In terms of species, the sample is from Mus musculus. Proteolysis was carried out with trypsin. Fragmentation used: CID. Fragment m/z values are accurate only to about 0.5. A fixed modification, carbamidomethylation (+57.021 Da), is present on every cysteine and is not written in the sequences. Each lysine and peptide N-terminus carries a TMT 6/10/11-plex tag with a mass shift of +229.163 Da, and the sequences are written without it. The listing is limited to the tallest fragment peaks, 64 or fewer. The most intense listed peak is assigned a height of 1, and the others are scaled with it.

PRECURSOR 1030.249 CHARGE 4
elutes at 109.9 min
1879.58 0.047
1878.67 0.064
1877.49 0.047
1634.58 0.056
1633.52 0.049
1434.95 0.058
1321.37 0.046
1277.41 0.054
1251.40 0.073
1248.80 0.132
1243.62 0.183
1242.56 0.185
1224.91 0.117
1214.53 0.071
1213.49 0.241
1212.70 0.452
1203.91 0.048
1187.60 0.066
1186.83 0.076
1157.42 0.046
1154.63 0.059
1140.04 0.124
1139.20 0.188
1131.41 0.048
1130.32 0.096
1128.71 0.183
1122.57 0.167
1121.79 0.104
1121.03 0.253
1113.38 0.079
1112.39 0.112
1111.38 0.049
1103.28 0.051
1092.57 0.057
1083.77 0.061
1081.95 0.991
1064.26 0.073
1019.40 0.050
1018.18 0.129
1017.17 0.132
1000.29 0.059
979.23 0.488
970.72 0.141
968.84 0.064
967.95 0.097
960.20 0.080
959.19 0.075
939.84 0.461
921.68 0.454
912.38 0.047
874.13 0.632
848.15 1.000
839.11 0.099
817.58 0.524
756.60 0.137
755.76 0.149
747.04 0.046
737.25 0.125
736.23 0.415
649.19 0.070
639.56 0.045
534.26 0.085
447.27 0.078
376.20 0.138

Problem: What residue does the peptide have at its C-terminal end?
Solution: Lysine, symbol K.

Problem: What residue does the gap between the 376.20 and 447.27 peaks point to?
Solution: The difference is 71.07, which corresponds to alanine (A), residue mass 71.04.

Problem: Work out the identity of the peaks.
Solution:
- 376.20: y1+ +K
- 447.27: y2+ +A
- 534.26: y3+ +S
- 649.19: y4+ +D
- 736.23: y5+ +S
- 1064.26: y8+ +DNV
- 755.76: y11++ +PYW
- 848.15: y13++ +PS
- 921.68: y14++ +F
- 979.23: y15++ +D
- 1092.57: y17++ +QV
- 1121.03: y18++ +G
- 1017.17: b8+
- 1130.32: b9+ +L
- 1277.41: b10+ +F
- 874.13: b14++
- 967.95: b16++ +MG
- 1081.95: b18++ +QV
- 1139.20: b19++ +D
- 1212.70: b20++ +F
- 1000.29: b8-NH3+
- 737.25: y5+ isotope
- 1131.41: b9+ isotope

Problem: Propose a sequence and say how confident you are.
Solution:
1) GSGDDQEVLFDQILMGQVDFPSPYWDNVSDSAK (confident, 99%)

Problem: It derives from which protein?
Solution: Serine/threonine-protein kinase DCLK1 (Dclk1, Q9JLM8), residues 605 to 637.

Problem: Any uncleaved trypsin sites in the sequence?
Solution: None.